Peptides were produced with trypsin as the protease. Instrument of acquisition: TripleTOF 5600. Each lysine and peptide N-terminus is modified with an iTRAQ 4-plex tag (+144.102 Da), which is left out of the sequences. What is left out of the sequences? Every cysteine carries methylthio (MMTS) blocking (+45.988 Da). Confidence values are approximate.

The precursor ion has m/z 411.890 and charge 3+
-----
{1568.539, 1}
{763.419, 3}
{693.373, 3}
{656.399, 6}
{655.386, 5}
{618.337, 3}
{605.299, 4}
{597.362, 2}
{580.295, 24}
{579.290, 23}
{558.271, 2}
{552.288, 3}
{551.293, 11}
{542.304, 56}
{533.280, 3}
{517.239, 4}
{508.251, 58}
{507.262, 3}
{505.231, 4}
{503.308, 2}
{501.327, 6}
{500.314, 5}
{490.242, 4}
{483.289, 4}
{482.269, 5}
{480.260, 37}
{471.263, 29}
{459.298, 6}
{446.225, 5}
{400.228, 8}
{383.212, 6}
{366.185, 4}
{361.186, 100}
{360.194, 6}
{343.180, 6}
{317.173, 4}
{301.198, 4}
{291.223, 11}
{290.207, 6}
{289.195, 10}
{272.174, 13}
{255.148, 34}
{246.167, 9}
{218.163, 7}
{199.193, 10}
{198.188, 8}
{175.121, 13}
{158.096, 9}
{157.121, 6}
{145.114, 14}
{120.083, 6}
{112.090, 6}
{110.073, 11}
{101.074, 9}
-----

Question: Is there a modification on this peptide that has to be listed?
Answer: None.

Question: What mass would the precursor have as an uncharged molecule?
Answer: Result 1232.648 Da; calc: (m/z − 1.00728) × 3.

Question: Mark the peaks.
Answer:
175.121  y1 +R
272.174  y2 +P
400.228  y3 +Q
471.263  y4 +A
542.304  y5 +A
655.386  y6 +I
361.186  b2 +TD
508.251  b3 +F
579.290  b4 +A
763.419  b6 +IA
255.148  y2-NH3
343.180  b2-H2O
490.242  b3-H2O
218.163  a1
480.260  a3
551.293  a4
120.083  F immonium

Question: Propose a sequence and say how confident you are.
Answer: TDFAIAAQPR
How sure: 99%
Other candidates: none